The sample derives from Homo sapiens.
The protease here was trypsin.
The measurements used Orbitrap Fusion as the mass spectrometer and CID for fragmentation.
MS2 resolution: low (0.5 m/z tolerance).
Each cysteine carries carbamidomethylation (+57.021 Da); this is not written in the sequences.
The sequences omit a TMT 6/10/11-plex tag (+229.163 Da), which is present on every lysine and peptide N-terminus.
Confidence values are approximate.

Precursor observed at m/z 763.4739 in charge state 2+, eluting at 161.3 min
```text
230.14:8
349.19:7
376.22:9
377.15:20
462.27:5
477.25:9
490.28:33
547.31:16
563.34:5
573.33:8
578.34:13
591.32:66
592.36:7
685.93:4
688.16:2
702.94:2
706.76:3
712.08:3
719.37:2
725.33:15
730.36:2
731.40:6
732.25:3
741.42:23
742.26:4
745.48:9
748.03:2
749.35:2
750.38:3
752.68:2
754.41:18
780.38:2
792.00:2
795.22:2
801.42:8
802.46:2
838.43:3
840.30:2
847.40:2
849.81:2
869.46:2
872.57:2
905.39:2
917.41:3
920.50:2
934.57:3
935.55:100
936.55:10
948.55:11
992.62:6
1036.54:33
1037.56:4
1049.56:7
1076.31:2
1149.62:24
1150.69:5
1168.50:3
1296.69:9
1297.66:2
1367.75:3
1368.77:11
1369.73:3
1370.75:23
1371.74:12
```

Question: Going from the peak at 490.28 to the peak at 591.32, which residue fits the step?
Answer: Gap 101.04: threonine (T), residue mass 101.05.

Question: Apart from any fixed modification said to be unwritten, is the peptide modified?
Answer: No reportable modification.

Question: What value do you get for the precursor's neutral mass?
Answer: Mass (neutral) 1524.933 Da, computed as (m/z − 1.00728) × 2.

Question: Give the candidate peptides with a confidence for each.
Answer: FLTPLFTTK (confident)

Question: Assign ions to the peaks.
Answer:
935.55 y6
591.32 b3
1036.54 y7
490.28 b2
1149.62 y8
377.15 b1
754.41 p-H2O++
725.33 y4
578.34 y3
948.55 b6
936.55 y6 isotope
477.25 y2
376.22 y1
801.42 b5
573.33 b3-H2O
1049.56 b7
592.36 b3 isotope
349.19 a1
563.34 a3
462.27 a2
1037.56 y7 isotope
917.41 y6-H2O
838.43 y5
920.50 a6
802.46 b5 isotope

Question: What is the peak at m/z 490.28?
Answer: What appears at m/z 490.28 is b2, namely the first 2 residues (FL), charge 1+.

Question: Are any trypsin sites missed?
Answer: None were missed.